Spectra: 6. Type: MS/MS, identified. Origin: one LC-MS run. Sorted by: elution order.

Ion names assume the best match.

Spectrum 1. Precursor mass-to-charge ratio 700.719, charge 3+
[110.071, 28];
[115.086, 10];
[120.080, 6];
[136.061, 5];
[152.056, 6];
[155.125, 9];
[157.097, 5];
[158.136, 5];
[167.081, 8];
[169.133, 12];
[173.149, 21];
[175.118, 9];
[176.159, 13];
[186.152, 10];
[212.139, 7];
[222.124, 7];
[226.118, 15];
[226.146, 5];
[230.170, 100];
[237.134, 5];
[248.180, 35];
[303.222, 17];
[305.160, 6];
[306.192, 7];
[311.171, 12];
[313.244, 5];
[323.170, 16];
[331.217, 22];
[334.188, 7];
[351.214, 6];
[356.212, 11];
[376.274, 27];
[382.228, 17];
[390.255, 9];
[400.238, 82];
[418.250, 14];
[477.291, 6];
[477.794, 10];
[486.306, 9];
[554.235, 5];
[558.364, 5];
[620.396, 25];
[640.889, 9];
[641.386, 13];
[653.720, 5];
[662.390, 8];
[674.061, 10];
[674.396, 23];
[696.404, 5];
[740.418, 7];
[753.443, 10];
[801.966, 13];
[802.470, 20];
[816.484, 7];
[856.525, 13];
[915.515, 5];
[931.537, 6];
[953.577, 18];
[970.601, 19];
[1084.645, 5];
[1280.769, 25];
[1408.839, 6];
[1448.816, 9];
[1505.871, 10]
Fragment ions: 376.274 -> y1 +K(+229.16); 620.396 -> y3 +PF; 970.601 -> y6 +PPR; 1084.645 -> y7 +N; 1280.769 -> y9 +PV; 640.889 -> y9++; 1408.839 -> y10 +Q; 1505.871 -> y11 +P; 753.443 -> y11++; 801.966 -> y12++ +P; 331.217 -> b1 +(+229.16)-T; 856.525 -> y5-NH3; 953.577 -> y6-NH3; 477.291 -> y6-NH3++; 696.404 -> y10-NH3++; 400.238 -> b2-H3PO4; 740.418 -> b12-H3PO4++; 303.222 -> a1; 311.171 -> internal-PVN; 323.170 -> internal-PPQ; 351.214 -> internal-PPR; 120.080 -> Imm-F; 230.170 -> whole tag; 641.386 -> y9++ M+1; 802.470 -> y12++ M+1
ID: (+229.16)-TS(+79.97)PPQPVNPPRPFK(+229.16) - 99%

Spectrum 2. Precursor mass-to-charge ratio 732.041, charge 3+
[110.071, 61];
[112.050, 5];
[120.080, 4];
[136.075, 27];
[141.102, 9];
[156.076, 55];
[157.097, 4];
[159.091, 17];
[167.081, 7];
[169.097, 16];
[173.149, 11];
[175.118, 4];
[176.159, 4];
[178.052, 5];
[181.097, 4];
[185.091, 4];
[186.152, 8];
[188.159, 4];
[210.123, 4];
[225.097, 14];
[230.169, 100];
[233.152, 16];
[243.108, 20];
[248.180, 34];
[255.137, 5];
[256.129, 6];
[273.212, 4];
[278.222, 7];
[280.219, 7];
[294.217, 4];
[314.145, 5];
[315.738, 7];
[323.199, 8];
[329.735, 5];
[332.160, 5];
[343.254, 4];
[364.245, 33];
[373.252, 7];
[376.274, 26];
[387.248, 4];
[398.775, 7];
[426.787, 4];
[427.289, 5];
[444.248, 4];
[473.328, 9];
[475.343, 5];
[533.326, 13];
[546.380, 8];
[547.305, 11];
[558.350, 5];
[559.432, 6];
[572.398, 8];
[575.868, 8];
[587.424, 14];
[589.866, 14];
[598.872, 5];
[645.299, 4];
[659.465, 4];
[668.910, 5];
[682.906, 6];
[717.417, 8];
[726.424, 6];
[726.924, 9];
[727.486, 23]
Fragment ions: 156.076 -> y1 +H; 243.108 -> y2 +S; 314.145 -> y3 +A; 645.299 -> y6 +PAY; 587.424 -> b1 +(+229.16)-K(+229.16); 294.217 -> b1++; 329.735 -> b2++ +A; 225.097 -> y2-H2O; 727.486 -> b3-H3PO4; 364.245 -> b3-H3PO4++; 533.326 -> b7-H3PO4++; 589.866 -> b8-H3PO4++; 682.906 -> b9-H3PO4++; 726.424 -> b10-H3PO4++; 559.432 -> a1; 141.102 -> internal-PA-CO; 157.097 -> internal-PS-CO; 167.081 -> internal-PS-H2O; 169.097 -> internal-PA; 185.091 -> internal-PS; 256.129 -> internal-SPA; 332.160 -> internal-PAY; 110.071 -> Imm-H; 136.075 -> Imm-Y; 159.091 -> Imm-W; 230.169 -> whole tag; 726.924 -> b10-H3PO4++ M+1
ID: (+229.16)-K(+229.16)AS(+79.97)PPSGLWSPAYASH - 95%; or (+229.16)-K(+229.16)ASPPS(+79.97)GLWSPAYASH - 5%
Positional isomers that this scan does not fully resolve.

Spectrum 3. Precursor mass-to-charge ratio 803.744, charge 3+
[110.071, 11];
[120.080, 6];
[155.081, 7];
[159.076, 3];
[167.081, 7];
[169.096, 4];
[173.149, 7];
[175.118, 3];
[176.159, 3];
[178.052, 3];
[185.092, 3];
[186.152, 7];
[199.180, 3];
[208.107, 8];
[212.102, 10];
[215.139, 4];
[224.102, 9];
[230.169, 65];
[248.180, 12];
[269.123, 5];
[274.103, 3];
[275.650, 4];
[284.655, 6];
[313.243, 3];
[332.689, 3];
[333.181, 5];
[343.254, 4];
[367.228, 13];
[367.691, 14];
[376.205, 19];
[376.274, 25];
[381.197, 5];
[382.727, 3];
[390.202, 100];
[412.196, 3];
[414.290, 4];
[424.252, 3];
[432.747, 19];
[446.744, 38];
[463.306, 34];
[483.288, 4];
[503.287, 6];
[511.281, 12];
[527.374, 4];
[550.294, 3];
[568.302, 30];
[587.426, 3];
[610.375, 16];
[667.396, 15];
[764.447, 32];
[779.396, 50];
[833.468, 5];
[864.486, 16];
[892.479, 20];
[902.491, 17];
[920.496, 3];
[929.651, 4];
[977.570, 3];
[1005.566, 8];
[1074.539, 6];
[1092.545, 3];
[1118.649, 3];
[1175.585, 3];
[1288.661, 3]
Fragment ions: 376.274 -> y1 +K(+229.16); 463.306 -> y2 +S; 610.375 -> y3 +F; 667.396 -> y4 +G; 764.447 -> y5 +P; 382.727 -> y5++; 367.228 -> b1 +(+229.16)-H; 424.252 -> b2 +G; 511.281 -> b3 +S; 568.302 -> b4 +G; 284.655 -> b4++; 333.181 -> b5++ +P; 779.396 -> b6 +N; 390.202 -> b6++; 892.479 -> b7 +I; 446.744 -> b7++; 1005.566 -> b8 +I; 503.287 -> b8++; 1118.649 -> b9 +L; 833.468 -> y6-H3PO4; 920.496 -> y7-H3PO4; 1092.545 -> y9-H3PO4; 550.294 -> b4-H2O; 275.650 -> b4-H2O++; 381.197 -> b6-H2O++; 483.288 -> a3; 864.486 -> a7; 977.570 -> a8; 155.081 -> internal-GP; 159.076 -> internal-TG; 212.102 -> internal-PN; 215.139 -> internal-LT; 269.123 -> internal-GPN; 274.103 -> internal-TGD; 110.071 -> Imm-H; 120.080 -> Imm-F; 230.169 -> whole tag
ID: (+229.16)-HGSGPNIILTGDSS(+79.97)PGFSK(+229.16) - 85%; or (+229.16)-HGSGPNIILTGDS(+79.97)SPGFSK(+229.16) - 10%
Positional isomers that this scan does not fully resolve.

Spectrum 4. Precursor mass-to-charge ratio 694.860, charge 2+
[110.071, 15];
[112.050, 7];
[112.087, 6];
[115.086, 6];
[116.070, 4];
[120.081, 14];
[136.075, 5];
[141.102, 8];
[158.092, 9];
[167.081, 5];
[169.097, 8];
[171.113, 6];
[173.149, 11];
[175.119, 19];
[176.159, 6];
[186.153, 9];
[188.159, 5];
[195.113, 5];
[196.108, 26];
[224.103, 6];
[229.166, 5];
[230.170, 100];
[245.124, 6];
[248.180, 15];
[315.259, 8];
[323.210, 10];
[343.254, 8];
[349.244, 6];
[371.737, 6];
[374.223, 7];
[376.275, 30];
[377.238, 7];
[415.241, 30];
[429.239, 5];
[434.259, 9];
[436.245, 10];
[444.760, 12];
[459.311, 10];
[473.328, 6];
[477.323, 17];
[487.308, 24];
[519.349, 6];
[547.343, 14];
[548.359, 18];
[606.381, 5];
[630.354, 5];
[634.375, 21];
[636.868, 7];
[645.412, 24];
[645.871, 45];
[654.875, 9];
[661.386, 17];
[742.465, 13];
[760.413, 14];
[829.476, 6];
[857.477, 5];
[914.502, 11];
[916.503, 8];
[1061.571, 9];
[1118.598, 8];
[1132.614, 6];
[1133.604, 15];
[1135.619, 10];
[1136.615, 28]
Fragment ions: 175.119 -> y1 +R; 377.238 -> b1 +(+229.16)-F; 434.259 -> b2 +G; 547.343 -> b3 +L; 661.386 -> b4 +N; 158.092 -> y1-NH3; 245.124 -> y2-NH3; 630.354 -> y6-H3PO4; 857.477 -> y8-H3PO4; 914.502 -> y9-H3PO4; 829.476 -> b6-H3PO4; 916.503 -> b7-H3PO4; 349.244 -> a1; 519.349 -> a3; 645.871 -> prec-H3PO4++; 112.087 -> Imm-R-NH3; 120.081 -> Imm-F; 230.170 -> whole tag
ID: (+229.16)-FGLNVS(+79.97)SISR - 85%; or (+229.16)-FGLNVSS(+79.97)ISR - 15%
Positional isomers that this scan does not fully resolve.

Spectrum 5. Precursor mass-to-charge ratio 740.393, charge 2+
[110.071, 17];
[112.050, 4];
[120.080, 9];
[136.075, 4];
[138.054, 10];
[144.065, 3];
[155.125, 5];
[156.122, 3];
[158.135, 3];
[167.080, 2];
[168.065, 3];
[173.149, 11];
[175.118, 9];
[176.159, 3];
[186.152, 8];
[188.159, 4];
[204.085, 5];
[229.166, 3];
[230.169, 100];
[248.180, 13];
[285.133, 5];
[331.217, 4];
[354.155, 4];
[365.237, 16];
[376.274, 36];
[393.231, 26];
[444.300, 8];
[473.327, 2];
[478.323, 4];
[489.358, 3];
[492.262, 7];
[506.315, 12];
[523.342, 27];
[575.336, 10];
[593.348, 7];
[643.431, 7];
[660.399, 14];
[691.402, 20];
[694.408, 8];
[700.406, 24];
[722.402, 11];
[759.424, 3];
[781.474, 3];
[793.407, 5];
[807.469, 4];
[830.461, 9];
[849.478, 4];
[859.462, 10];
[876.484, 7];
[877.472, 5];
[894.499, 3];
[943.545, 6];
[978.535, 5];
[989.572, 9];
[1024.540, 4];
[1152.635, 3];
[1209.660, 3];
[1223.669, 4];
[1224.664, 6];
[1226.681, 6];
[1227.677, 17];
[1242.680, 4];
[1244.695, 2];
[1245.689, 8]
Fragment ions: 376.274 -> y1 +K(+229.16); 523.342 -> y2 +F; 660.399 -> y3 +H; 807.469 -> y4 +F; 393.231 -> b1 +(+229.16)-Y; 506.315 -> b2 +L; 876.484 -> y5-H3PO4; 989.572 -> y6-H3PO4; 575.336 -> b3-H3PO4; 722.402 -> b4-H3PO4; 859.462 -> b5-H3PO4; 365.237 -> a1; 478.323 -> a2; 691.402 -> prec-H3PO4++; 110.071 -> Imm-H; 120.080 -> Imm-F; 136.075 -> Imm-Y; 230.169 -> whole tag
ID: (+229.16)-YLS(+79.97)FHFK(+229.16) - 99%

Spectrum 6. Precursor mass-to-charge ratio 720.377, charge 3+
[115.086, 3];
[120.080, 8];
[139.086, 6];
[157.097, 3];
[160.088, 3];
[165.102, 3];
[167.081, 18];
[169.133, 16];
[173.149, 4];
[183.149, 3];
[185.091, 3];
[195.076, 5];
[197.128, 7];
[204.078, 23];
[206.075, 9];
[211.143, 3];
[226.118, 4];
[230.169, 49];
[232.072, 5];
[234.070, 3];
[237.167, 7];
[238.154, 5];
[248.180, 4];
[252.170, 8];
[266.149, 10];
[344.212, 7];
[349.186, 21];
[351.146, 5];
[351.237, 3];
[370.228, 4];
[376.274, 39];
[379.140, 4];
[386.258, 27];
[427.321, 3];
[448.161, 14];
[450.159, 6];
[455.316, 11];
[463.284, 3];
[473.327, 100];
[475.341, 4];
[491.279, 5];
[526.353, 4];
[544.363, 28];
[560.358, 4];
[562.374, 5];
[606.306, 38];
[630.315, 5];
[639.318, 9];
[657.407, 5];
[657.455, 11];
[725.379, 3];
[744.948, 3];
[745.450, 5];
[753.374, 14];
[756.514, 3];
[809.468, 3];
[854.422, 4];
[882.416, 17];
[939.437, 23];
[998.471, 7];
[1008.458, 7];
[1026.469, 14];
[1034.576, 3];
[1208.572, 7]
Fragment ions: 376.274 -> y1 +K(+229.16); 473.327 -> y2 +P; 237.167 -> y2++; 544.363 -> y3 +A; 756.514 -> y5 +VI; 344.212 -> b1 +(+229.16)-N; 491.279 -> b2 +F; 606.306 -> b3 +D; 753.374 -> b4 +F; 882.416 -> b5 +E; 939.437 -> b6 +G; 1026.469 -> b7 +S; 455.316 -> y2-H2O; 526.353 -> y3-H2O; 1008.458 -> b7-H2O; 1208.572 -> b9-H3PO4; 463.284 -> a2; 725.379 -> a4; 854.422 -> a5; 998.471 -> a7; 169.133 -> internal-PV-CO; 197.128 -> internal-PV; 120.080 -> Imm-F; 230.169 -> whole tag
ID: (+229.16)-NFDFEGSLS(+79.97)PVIAPK(+229.16) - 99%

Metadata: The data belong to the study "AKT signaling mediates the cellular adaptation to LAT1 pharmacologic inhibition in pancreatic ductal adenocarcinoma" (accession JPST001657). Organism: Homo sapiens. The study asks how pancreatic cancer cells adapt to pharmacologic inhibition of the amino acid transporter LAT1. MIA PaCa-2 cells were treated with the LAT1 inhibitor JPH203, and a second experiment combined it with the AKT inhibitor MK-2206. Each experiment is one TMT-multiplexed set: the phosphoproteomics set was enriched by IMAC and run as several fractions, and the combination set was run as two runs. Protease: trypsin. Instrument = Q Exactive.